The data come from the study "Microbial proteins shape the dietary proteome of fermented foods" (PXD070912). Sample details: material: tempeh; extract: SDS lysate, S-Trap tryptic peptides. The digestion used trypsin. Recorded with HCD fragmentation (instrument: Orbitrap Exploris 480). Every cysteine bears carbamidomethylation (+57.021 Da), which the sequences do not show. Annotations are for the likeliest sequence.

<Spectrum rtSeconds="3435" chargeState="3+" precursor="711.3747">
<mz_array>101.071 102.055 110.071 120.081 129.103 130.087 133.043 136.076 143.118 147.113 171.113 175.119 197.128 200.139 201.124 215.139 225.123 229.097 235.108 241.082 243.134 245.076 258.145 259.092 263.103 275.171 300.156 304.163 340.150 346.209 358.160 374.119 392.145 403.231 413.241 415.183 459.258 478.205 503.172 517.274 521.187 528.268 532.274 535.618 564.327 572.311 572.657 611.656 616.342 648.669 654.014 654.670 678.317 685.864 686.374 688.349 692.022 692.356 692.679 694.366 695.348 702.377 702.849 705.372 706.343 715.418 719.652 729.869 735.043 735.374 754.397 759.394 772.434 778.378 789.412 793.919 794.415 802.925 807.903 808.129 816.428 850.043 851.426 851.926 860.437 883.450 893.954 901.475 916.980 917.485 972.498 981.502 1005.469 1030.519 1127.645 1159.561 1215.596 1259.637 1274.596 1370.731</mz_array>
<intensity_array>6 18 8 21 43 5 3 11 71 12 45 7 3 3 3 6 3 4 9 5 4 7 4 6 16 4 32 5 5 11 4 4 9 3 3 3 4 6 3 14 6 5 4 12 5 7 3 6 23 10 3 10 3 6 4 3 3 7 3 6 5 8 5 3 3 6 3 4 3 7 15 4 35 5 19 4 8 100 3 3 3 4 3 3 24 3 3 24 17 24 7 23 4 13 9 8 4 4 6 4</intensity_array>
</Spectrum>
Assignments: y(1) at 147.11, y(2) at 275.17, y(3) at 346.21, y(5) at 532.27, y(7) at 702.38, y(8) at 789.41, y(9)^2 at 459.26, y(11) at 1127.65, y(11)^2 at 564.33, y(13) at 1370.73, y(13)^2 at 685.86, y(14)^2 at 754.40, y(15)^2 at 802.93, y(16)^2 at 860.44, y(17)^2 at 916.98, y(17)^3 at 611.66, y(18)^2 at 981.50, y(18)^3 at 654.67, b(2) at 171.11, b(3) at 300.16, b(4) at 413.24, b(5) at 528.27, b(9) at 1005.47, b(11) at 1215.60, b(17)^2 at 893.95, y(1)-H2O at 129.10, y(1)-NH3 at 130.09, y(2)-NH3 at 258.15, y(15)-H2O^2 at 793.92, y(15)-NH3^2 at 794.42, y(16)-H2O^2 at 851.43, y(16)-NH3^2 at 851.93, y(18)-H2O^2 at 972.50, b(14)-H2O^2 at 735.37, a(2) at 143.12, parent-H2O^3 at 705.37, LE-CO internal at 215.14, LE-H2O internal at 225.12, LE internal at 243.13, EID-H2O internal at 340.15, EID internal at 358.16, PHNE internal at 478.21, Imm-Q at 101.07, Imm-E at 102.06, Imm-H at 110.07, y(17)^2 M+1 at 917.49
Leading candidate: GLEIDPHNEPLKSGLADAQK (0.99)
Elemental formula: C92H150N26O32
Precursor mass error: +5.3 ppm
Bonds covered: 14 of 19
Precursor neutral mass: 2131.102 Da